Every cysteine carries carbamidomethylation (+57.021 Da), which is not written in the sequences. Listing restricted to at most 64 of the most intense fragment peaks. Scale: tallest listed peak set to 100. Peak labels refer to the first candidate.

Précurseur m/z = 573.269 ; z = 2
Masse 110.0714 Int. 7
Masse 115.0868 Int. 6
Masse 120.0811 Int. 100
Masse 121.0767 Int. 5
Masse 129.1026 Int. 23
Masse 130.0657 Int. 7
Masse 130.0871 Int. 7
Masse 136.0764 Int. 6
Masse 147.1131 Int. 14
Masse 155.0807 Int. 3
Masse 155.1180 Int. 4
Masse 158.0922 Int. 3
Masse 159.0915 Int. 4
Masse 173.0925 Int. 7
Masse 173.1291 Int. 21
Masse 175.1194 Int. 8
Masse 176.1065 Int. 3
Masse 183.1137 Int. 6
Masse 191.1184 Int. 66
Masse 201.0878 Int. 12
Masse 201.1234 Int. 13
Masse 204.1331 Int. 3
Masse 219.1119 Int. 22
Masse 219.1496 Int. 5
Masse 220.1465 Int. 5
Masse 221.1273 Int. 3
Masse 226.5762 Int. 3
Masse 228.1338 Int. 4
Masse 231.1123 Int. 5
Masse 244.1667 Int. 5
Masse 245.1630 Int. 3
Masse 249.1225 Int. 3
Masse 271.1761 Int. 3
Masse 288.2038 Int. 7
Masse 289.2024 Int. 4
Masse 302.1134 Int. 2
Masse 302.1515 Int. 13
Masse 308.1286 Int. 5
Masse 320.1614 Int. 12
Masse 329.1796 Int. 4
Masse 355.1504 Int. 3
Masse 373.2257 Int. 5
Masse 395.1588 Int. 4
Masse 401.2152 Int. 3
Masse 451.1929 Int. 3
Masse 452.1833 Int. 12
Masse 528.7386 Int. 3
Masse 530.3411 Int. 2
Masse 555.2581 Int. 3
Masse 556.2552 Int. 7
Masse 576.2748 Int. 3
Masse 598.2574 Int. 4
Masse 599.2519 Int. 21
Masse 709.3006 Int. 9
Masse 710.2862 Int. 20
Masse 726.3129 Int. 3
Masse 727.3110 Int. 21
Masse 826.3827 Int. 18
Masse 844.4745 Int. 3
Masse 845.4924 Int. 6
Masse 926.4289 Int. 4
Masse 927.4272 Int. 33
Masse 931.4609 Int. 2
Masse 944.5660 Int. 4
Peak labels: none made
Proposed peptide: unidentified

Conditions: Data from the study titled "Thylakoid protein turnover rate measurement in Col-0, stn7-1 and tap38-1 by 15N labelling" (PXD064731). The sample was obtained from Arabidopsis thaliana. Proteins were proteolysed with trypsin. Acquisition: HCD on Orbitrap Exploris 240.